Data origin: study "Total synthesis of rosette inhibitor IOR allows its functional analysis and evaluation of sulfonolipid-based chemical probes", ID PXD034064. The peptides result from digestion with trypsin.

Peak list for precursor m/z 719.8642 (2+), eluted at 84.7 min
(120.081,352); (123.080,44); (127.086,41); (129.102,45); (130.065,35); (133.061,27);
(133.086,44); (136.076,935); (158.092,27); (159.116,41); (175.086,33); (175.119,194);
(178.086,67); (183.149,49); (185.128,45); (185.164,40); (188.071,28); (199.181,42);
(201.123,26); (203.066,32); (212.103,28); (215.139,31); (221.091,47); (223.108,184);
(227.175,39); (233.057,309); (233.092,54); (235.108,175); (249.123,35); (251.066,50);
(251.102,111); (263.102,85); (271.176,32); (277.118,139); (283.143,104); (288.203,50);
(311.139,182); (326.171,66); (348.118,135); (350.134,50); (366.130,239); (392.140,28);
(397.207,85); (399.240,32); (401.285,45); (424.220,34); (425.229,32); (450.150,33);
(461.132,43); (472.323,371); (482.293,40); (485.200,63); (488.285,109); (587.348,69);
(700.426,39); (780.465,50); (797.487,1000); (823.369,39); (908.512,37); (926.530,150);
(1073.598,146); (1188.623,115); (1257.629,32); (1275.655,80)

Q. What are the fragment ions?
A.
m/z 175.119: y1
m/z 288.203: y2
m/z 401.285: y3
m/z 472.323: y4
m/z 587.348: y5
m/z 797.487: y7
m/z 926.530: y8
m/z 1073.598: y9
m/z 1188.623: y10
m/z 1275.655: y11
m/z 251.102: b2
m/z 366.130: b3
m/z 158.092: y1-NH3
m/z 271.176: y2-NH3
m/z 780.465: y7-NH3
m/z 908.512: y8-H2O
m/z 233.092: b2-H2O
m/z 348.118: b3-H2O
m/z 223.108: a2
m/z 185.128: int. AL
m/z 199.181: int. LL-CO
m/z 203.066: int. SD
m/z 227.175: int. LL
m/z 235.108: int. DF-CO
m/z 249.123: int. FE-CO
m/z 263.102: int. DF
m/z 277.118: int. FE
m/z 326.171: int. PLD
m/z 350.134: int. SDF
m/z 397.207: int. PLDA
m/z 120.081: imm. F
m/z 136.076: imm. Y

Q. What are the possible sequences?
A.
  YSDFEPLDALLR	99%

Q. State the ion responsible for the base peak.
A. That peak, m/z 797.487, is y7: the last 7 residues (PLDALLR), charge 1+.

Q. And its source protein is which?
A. PX domain-containing protein (PTSG_02134, F2U1B0, Salpingoeca rosetta), residues 175 to 186.